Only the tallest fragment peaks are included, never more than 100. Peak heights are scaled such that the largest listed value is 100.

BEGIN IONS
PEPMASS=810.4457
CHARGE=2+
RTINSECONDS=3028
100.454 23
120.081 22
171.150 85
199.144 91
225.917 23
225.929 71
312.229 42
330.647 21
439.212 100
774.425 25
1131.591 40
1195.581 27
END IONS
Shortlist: {"VVLLEDLAFQM(ox)GLR": "60%"}
Measured neutral mass: 1618.877 Da
Peak labels:
mz,ion
120.081,immonium F
171.150,a2
199.144,b2
312.229,b3
774.425,y7-64
1195.581,y10

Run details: Sample: Mus musculus. Experimental condition: strain: NIH3T3; material: cell lysate; extract: biotinylated 20(S)-hydroxycholesterol probe pulldown. Enzymatic digestion was performed using trypsin. Fragmentation was carried out by HCD.